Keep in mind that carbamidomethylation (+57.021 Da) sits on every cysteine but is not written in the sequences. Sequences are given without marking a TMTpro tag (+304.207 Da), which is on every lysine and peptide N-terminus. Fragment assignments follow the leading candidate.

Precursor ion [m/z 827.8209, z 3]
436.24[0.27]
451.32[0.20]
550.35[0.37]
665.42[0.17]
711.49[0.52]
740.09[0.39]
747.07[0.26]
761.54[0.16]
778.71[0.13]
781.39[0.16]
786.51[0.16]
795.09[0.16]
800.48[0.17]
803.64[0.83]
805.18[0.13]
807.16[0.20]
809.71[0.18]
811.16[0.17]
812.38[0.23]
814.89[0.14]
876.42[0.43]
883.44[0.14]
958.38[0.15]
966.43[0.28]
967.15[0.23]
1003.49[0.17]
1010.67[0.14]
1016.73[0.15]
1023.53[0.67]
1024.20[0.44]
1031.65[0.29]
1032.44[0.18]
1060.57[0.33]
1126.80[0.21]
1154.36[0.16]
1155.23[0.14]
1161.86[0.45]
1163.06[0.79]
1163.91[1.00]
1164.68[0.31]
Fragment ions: 436.24 [b1] | 451.32 [y1] | 550.35 [y2] | 665.42 [y3] | 711.49 [b7^2+] | 740.09 [b8^2+] | 747.07 [y8^2+] | 761.54 [b4 or y4-17] | 803.64 [y9^2+] | 876.42 [b5] | 1003.49 [y6] | 1023.53 [y13^2+] | 1060.57 [y7]
Best hit: MPEVDLKGPQIDVK
Match confidence: 0.99
Alternative assignments: none
Mods: only the fixed ones
Chemical formula: C93[13C]21H192N20[15N]6O31S
Calculated mass: 2480.4494 Da
Error: -3.4 ppm
Bonds covered: 8 of 13
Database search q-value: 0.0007
From protein: Protein AHNAK2 (AHNAK2, Q8IVF2)
Position in protein: 2741-2754
Species: Homo sapiens
Residues the ladder does not order: P2-D5, P9-I11

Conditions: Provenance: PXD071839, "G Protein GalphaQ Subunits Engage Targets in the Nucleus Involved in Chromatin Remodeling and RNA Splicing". Derived from Homo sapiens. Proximity labeling screen to identify signaling partners of the G protein alpha subunit Galphaq in HEK293A cells using TurboID fused to wild-type or constitutively active (Q209L) Galphaq, with a plasma membrane-targeted TurboID-CaaX as a non-specific control, each in triplicate. Biotinylated proteins were captured by streptavidin and quantified by TMT10plex multiplexed LC-MS/MS. Digestion was done with trypsin. Spectra were recorded on Orbitrap Fusion using CID fragmentation. MS2 resolution: low (0.5 m/z tolerance).